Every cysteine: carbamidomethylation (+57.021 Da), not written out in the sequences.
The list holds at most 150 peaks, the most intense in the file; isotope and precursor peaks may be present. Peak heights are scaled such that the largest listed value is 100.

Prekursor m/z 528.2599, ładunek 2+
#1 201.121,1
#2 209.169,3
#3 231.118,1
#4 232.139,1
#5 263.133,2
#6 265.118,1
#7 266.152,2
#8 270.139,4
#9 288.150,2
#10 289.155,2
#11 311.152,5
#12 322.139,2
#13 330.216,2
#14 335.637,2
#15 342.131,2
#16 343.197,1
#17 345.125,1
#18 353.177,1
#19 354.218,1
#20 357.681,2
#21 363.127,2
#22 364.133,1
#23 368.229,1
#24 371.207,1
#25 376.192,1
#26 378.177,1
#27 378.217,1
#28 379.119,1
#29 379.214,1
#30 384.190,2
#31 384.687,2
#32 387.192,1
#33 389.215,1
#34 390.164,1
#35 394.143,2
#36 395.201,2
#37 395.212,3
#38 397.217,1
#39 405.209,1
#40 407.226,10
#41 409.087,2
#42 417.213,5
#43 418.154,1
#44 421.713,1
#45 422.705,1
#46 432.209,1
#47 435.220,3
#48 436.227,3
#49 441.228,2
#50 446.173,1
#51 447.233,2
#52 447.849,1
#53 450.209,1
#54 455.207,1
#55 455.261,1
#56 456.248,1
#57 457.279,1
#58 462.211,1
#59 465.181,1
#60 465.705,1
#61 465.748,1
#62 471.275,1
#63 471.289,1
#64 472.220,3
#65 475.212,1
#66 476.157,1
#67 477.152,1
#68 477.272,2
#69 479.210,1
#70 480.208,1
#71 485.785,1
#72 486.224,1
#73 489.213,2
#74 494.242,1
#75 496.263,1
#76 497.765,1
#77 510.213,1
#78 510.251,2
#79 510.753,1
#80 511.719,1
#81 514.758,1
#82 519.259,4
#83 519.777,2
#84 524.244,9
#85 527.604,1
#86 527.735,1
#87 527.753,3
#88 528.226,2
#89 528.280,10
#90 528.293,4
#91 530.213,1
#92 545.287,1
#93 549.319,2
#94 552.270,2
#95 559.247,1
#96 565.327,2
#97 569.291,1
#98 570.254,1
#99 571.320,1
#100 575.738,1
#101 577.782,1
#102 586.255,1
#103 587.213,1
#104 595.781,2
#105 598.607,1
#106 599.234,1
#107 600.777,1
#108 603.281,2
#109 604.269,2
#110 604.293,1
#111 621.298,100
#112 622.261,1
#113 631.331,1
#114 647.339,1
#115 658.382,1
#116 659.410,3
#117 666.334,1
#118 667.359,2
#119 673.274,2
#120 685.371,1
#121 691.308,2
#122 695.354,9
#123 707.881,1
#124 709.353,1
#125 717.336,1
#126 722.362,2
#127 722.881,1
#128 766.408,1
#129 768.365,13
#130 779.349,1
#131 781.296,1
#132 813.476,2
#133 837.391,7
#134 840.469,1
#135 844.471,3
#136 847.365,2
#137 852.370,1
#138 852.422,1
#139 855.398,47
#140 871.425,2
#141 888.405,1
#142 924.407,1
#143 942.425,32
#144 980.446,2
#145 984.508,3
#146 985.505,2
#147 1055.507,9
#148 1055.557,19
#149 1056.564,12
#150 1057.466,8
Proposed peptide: ISSFPEYGR (confident, 99%)
Modifications: none | Precursor error: -2.9 ppm | Explained intensity: 52% | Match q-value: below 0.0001 | From protein: Cysteine--tRNA ligase (cysS, B2UQX2) | Residues: 146-154 | Protein's organism: Akkermansia muciniphila | Residues the ladder does not order: G8-R9
Ion assignments: 201.121 is b(2); 232.139 is y(2); 270.139 is b(3)-H2O; 288.150 is b(3); 311.152 is y(5)(2+); 322.139 is int(SSF); 378.177 is y(3)-NH3; 384.687 is y(6)(2+); 390.164 is int(PEY); 395.201 is y(3); 407.226 is a(4); 417.213 is b(4)-H2O; 435.220 is b(4); 519.259 is p-H2O(2+); 524.244 is y(4); 603.281 is y(5)-H2O; 604.269 is y(5)-NH3; 621.298 is y(5); 768.365 is y(6); 837.391 is y(7)-H2O; 855.398 is y(7); 924.407 is y(8)-H2O; 942.425 is y(8); 1055.507 is p

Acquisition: The sample was prepared from Akkermansia muciniphila ATCC BAA-835. Experimental condition: strain: ATCC BAA-835; treatment: monoculture; medium: BHI base medium; material: cell pellet; time: 24 h. Proteins were cut into peptides with trypsin. Mass spectrometer: timsTOF Pro.